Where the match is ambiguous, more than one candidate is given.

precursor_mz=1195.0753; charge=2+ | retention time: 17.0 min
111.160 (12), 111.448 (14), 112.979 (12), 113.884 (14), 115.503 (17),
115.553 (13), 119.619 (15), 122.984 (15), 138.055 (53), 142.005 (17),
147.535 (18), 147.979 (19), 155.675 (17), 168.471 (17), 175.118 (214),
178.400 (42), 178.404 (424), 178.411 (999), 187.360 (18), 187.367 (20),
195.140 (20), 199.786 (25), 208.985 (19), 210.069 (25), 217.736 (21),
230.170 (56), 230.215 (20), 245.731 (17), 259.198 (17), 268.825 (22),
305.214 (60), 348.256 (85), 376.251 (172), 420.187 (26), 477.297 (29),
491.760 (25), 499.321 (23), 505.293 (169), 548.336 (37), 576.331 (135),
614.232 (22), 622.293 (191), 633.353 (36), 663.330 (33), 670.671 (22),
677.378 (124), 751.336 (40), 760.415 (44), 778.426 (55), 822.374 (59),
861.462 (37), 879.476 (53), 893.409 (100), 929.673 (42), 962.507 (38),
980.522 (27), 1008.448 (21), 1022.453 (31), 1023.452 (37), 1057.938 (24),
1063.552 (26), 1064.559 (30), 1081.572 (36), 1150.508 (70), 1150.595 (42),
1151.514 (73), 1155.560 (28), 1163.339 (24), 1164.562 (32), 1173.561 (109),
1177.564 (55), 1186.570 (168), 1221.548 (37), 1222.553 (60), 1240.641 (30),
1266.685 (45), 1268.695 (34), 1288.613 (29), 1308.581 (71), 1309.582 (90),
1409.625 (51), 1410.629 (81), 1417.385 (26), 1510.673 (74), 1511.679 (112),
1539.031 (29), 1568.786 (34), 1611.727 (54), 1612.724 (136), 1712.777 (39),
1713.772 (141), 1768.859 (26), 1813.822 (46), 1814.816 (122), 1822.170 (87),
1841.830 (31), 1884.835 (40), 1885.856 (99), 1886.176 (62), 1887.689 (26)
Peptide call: (tmtpro)-AEATTTTTSAGAEAAEGQFDR (confidence 0.99)
Chemical formula: C92[13C]7H158N26[15N]2O40; Monoisotopic mass: 2388.1366 Da; Share of listed intensity explained: 45%; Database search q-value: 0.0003; From protein: Carboxypeptidase D (CPD, O75976); Residues: 37-57; Stretches of unproven order: G11-A12, G17-D20
Identified fragments: y1 175.12, y5 622.29, y6 751.34, y7 822.37, y8 893.41, y9 1022.45, y11 1150.51, y12 1221.55, y13 1308.58, y14 1409.63, y15 1510.67, y16 1611.73, y17 1712.78, y18 1813.82, b1 376.25, b2 505.29, b3 576.33, b4 677.38, b5 778.43, b6 879.48, b7 980.52, b8 1081.57, y3-NH3 420.19, b5-H2O 760.42, b6-H2O 861.46, b7-H2O 962.51, b8-H2O 1063.55, b9-H2O 1150.60, a1 348.26, a2 477.30, a3 548.34, precursor-NH3^2 1186.57, tag ion 305.21, y9 M+1 1023.45, b8-H2O M+1 1064.56, y11 M+1 1151.51, y13 M+1 1309.58, y14 M+1 1410.63, y15 M+1 1511.68

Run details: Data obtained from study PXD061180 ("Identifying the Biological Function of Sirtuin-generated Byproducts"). The sample comes from Homo sapiens. Digestion: trypsin. Acquisition details: instrument Orbitrap Fusion Lumos, fragmentation HCD.